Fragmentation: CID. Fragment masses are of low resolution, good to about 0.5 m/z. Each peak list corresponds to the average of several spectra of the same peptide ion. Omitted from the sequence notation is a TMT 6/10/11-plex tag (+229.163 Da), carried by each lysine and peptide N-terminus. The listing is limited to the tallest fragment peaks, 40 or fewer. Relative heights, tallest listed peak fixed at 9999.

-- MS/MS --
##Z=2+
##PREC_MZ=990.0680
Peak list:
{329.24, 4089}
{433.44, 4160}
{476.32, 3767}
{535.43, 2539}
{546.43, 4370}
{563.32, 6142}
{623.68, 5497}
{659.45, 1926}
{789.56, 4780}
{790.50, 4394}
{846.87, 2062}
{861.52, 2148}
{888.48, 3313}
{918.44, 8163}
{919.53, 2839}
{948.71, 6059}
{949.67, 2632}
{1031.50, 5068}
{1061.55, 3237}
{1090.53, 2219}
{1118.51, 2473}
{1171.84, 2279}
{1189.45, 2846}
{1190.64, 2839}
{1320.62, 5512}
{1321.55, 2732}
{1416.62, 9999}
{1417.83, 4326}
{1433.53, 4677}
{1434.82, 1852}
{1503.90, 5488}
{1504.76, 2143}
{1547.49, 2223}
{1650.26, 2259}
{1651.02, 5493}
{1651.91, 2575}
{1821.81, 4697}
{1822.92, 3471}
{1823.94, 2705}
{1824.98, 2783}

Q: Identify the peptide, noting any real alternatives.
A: VFSPEEISAMILGK
Estimated probability: 0.99
Alternatives: none

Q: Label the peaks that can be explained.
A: 329.24 b1+ | 433.44 y2+ | 476.32 b2+ | 535.43 a3+ | 546.43 y3+ | 563.32 b3+ | 659.45 y4+ | 789.56 b5+ | 861.52 y6+ | 918.44 b6+ | 919.53 b6+ isotope | 948.71 y7+ | 949.67 y7+ isotope | 1031.50 b7+ | 1061.55 y8+ | 1090.53 a8+ | 1118.51 b8+ | 1189.45 b9+ | 1320.62 b10+ | 1321.55 b10+ isotope | 1416.62 y11+ | 1433.53 b11+ | 1503.90 y12+ | 1504.76 y12+ isotope | 1651.02 y13+ | 1651.91 y13+ isotope

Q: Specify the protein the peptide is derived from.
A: Luminal-binding protein 2 (BIPE2, P24067), residues 143 to 156; number of other genes with the same peptide: 1.